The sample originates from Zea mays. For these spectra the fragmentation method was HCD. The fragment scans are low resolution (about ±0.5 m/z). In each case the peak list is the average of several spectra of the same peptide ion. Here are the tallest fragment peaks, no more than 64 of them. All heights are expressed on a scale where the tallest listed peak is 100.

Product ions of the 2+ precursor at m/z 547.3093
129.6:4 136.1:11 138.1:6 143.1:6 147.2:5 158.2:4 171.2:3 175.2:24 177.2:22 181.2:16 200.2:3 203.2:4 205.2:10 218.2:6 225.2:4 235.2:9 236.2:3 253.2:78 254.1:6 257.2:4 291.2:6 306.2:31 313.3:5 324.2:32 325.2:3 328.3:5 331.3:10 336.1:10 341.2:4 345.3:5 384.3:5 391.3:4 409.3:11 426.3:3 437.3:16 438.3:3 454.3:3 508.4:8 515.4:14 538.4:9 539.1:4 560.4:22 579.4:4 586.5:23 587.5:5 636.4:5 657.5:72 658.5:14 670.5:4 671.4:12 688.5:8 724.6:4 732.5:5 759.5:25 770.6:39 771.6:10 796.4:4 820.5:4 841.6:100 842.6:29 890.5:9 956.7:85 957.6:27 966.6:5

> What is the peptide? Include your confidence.
1. HDAIAAGIAVR | 99%

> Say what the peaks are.
158.2 y1-NH3; 175.2 y1; 225.2 a2; 235.2 b2-H2O; 253.2 b2; 257.2 y2-NH3; 306.2 b3-H2O; 324.2 b3; 328.3 y3-NH3; 345.3 y3; 409.3 a4; 437.3 b4; 438.3 b4 isotope; 508.4 b5; 515.4 y5; 538.4 precursor-H2O²⁺; 579.4 b6; 586.5 y6; 587.5 y6 isotope; 636.4 b7; 657.5 y7; 658.5 y7 isotope; 770.6 y8; 771.6 y8 isotope; 820.5 b9; 841.6 y9; 842.6 y9 isotope; 956.7 y10; 957.6 y10 isotope

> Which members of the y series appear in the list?
y1, y3, y5, y6, y7, y8, y9 and y10.